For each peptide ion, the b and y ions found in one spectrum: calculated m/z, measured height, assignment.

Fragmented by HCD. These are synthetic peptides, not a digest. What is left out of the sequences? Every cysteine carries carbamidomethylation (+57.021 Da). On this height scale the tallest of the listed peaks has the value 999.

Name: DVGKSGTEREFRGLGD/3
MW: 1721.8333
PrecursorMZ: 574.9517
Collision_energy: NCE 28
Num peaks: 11
134.045 20 y1
191.066 10 y2
215.103 120 b2
272.124 10 b3
475.246 30 y8^2+
487.251 10 b5
618.802 90 y11^2+
662.318 490 y12^2+
664.341 10 y6
726.365 90 y13^2+
754.876 999 y14^2+

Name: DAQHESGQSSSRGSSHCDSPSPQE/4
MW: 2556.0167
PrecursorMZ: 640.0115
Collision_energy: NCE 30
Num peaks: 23
148.060 280 y1
187.071 20 b2
276.119 40 y2
315.130 10 b3
373.172 180 y3
452.189 20 b4
581.231 30 b5
600.243 30 b17^3+
635.774 20 b12^2+
638.586 100 b18^3+
667.596 380 b19^3+
668.263 140 b6
699.947 100 b20^3+
728.958 999 b21^3+
751.317 20 b15^2+
761.309 40 b22^3+
803.995 150 b23^3+
819.846 40 b16^2+
853.344 10 b8
899.862 10 b17^2+
957.375 60 b18^2+
1000.891 50 b19^2+
1092.933 30 b21^2+

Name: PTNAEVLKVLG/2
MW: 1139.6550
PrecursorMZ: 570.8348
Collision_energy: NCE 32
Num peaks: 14
189.123 999 y2
199.108 330 b2
313.151 350 b3
416.287 719 y4
476.777 579 b9^2+
513.230 519 b5
529.371 719 y5
612.299 659 b6
628.439 350 y6
725.383 569 b7
757.482 589 y7
828.519 500 y8
853.478 280 b8
952.546 569 b9

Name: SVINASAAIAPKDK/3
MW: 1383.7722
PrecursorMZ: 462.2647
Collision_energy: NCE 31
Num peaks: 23
147.113 50 y1
187.108 649 b2
262.140 120 y2
279.666 30 y5^2+
300.192 30 b3
336.208 20 y6^2+
371.727 40 y7^2+
390.235 70 y3
407.245 50 y8^2+
414.235 40 b4
450.761 110 y9^2+
485.272 40 b5
486.280 150 y10^2+
487.287 999 y4
543.301 240 y11^2+
558.325 699 y5
599.843 210 y12^2+
671.409 440 y6
742.446 509 y7
813.483 410 y8
900.515 529 y9
971.552 360 y10
1085.595 110 y11

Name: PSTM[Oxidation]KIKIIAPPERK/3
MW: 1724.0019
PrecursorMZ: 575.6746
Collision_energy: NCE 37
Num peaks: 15
147.113 250 y1
185.092 270 b2
286.140 90 b3
303.214 100 y2
313.685 250 y5^2+
401.728 70 b7^2+
458.270 70 b8^2+
529.309 480 y4
561.270 80 b5
626.362 999 y5
697.399 619 y6
810.483 360 y7
814.482 60 y14^2+
923.567 190 y8
1051.662 100 y9

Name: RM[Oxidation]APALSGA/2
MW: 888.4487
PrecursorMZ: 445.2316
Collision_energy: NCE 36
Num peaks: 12
147.076 589 y2
234.108 190 y3
236.620 60 b4^2+
272.139 10 b5^2+
304.144 30 b2
347.193 60 y4
375.181 240 b3
515.282 210 y6
543.271 999 b5
656.355 290 b6
743.387 60 b7
800.408 30 b8

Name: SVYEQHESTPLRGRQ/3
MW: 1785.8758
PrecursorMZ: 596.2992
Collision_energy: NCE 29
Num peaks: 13
147.076 310 y1
187.108 210 b2
350.171 60 b3
363.722 30 y6^2+
457.762 110 y8^2+
479.214 20 b4
522.283 180 y9^2+
590.813 460 y10^2+
654.842 370 y11^2+
719.363 480 y12^2+
744.331 40 b6
800.895 999 y13^2+
1043.559 30 y9

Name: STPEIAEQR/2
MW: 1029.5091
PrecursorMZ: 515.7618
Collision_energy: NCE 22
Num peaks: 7
189.087 60 b2
421.722 999 y7^2+
432.220 10 y3
503.257 40 y4
616.341 40 y5
745.384 20 y6
842.437 140 y7

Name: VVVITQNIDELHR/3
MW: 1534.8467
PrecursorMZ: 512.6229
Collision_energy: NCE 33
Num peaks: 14
175.119 509 y1
199.144 989 b2
298.213 190 b3
312.178 340 y2
425.262 270 y3
512.762 440 y8^2+
554.305 400 y4
563.286 500 y9^2+
619.828 170 y10^2+
669.331 999 y5
782.416 280 y6
896.458 679 y7
1024.517 210 y8
1125.565 659 y9

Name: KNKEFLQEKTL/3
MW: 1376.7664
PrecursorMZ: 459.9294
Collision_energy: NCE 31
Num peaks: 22
132.102 922 y1
186.124 77 b3^2+
233.150 615 y2
243.145 384 b2
309.676 77 y5^2+
324.179 154 b5^2+
361.245 461 y3
371.240 154 b3
380.721 461 b6^2+
444.751 231 b7^2+
490.287 615 y4
509.272 231 b8^2+
568.322 615 y9^2+
573.319 999 b9^2+
618.346 999 y5
623.843 538 b10^2+
625.343 692 y10^2+
647.351 461 b5
731.430 231 y6
760.435 307 b6
888.494 154 b7
1017.536 154 b8